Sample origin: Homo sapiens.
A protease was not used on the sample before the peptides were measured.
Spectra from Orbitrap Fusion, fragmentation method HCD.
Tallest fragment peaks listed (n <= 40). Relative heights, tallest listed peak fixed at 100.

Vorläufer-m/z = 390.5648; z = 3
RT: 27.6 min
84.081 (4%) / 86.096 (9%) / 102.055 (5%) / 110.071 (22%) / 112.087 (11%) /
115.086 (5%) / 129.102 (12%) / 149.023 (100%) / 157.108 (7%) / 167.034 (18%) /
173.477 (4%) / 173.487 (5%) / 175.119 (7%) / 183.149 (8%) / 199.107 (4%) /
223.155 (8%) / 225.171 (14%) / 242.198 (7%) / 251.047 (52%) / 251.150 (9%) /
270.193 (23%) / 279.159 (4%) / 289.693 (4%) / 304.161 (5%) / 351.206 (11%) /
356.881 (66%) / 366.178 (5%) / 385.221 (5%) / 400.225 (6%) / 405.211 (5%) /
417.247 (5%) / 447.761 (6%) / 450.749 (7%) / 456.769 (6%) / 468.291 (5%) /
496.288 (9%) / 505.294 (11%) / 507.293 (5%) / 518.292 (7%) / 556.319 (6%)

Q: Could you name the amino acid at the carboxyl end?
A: T, that is, threonine.

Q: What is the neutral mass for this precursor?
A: A neutral mass of 1168.673 Da follows from (m/z − 1.00728) × 3.

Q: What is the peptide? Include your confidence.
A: RLPERLERT (99%)

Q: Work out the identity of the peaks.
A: y3 +ERT = 405.211, y4 +L = 518.292, y7(2+) +PER = 450.749, y8(2+) +L = 507.293, b2 +RL = 270.193, b4 +PE = 496.288, b7(2+) +RLE = 447.761, y1-H2O = 102.055, b3-H2O(2+) = 175.119, a2 = 242.198, a4 = 468.291, imm(L/I) = 86.096, imm(R-NH3) = 112.087

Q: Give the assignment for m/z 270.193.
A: m/z 270.193 is b2: the first 2 residues (RL), charge 1+.